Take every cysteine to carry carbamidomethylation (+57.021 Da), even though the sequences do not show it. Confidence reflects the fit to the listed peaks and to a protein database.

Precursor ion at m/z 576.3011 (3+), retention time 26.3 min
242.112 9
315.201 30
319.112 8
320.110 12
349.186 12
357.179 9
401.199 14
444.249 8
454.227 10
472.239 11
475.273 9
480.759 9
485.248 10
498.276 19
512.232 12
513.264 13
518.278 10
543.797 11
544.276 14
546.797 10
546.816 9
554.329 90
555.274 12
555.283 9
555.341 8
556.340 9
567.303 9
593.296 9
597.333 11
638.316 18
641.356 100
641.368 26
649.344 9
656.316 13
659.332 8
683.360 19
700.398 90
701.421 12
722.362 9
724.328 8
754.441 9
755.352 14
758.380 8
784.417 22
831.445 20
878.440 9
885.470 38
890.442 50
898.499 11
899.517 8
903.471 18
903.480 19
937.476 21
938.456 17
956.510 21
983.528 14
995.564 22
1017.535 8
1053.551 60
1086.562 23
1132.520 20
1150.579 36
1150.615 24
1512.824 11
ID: TAEVATTPATTEPAAPAK
Conf.: very strong
Modifications: none
Calculated monoisotopic mass: 1725.8785 Da
Share of listed intensity explained: 29%
Bond coverage: 9 of 17
Species: Chryseobacterium nematophagum
Order not shown by the fragments: T1-V4, P13-A15, P16-K18
Fragment matches: 554.329 [y6], 1053.551 [y11], 885.470 [y9], 315.201 [y3], 784.417 [y8], 956.510 [y10], 683.360 [y7], 401.199 [b4], 656.316 [b7-H2O], 555.274 [b6-H2O], 472.239 [b5], 518.278 [y11-H2O^2+], 454.227 [b5-H2O]

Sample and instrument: Sampled organism(s): Chryseobacterium nematophagum. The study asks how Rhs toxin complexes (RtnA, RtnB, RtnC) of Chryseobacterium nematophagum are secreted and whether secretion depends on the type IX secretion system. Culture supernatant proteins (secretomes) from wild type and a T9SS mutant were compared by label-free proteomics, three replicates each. Sample details: material: culture supernatant (secreted proteins); genotype: wild type; time: overnight culture; extract: TCA precipitation. Proteins were cut into peptides with trypsin. The instrument in this experiment was timsTOF HT.